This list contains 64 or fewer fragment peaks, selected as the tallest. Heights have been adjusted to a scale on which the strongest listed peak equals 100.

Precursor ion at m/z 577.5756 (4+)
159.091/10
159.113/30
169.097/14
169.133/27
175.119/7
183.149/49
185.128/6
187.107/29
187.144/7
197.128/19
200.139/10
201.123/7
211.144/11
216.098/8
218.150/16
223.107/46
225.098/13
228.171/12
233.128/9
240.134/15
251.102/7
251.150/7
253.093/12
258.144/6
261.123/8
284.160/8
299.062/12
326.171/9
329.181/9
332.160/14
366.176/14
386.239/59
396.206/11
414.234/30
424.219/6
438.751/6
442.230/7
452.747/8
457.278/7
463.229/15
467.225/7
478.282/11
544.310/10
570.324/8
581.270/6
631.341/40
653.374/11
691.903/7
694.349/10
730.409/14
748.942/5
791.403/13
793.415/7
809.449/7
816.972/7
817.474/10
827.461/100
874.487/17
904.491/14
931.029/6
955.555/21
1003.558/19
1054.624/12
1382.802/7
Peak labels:
y2 218.150
y4 386.239
y5 457.278
y6 544.310
y7 631.341
y8 730.409
y9 827.461
y9^2 414.234
y10 955.555
y10^2 478.282
y11 1054.624
y14 1382.802
y14^2 691.903
y16^2 816.972
y17^2 874.487
y18^2 931.029
y19^3 653.374
b2 187.107
y2-18 200.139
y2-17 201.123
y9-18 809.449
b2-18 169.097
b3-18 332.160
a2 159.113
int. PV-28 169.133
int. PI-28 183.149
int. PV 197.128
int. PI 211.144
int. TN 216.098
int. SY-28 223.107
int. N[+0.9840]H-28 225.098
int. VK 228.171
int. YP-28 233.128
int. APA 240.134
int. SY 251.102
int. HI 251.150
int. N[+0.9840]H 253.093
int. YP 261.123
int. PVS 284.160
int. PIN[+0.9840] 326.171
int. ITN 329.181
int. IN[+0.9840]H 366.176
int. PVSSA 442.230
int. PIN[+0.9840]H 463.229
int. N[+0.9840]HIT 467.225
y16^2 isotope 817.474
Proposed peptide: VSYPIN[+0.9840]HITNIVKPVSSAPAAK
How sure: 90%
Alternative assignments: nothing close
Mods: deamidation on N6
Calculated mass: 2306.2634 Da
Error: +4.3 ppm
Intensity explained: 84%
Taxon: Roseburia intestinalis
Stretches of unproven order: V1-S2, H7-I8, T9-I11, P19-A20, A21-K22

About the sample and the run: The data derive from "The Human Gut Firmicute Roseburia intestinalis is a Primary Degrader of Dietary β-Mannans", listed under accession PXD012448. Species sampled: Roseburia intestinalis L1-82. Sample conditions: strain: L1-82; genome: PRJNA30005; medium: YCFA with 0.5% acetylated galactoglucomannan; time: mid-exponential phase. Proteins were cut into peptides with trypsin. Spectra were acquired by HCD fragmentation; the instrument was Q Exactive.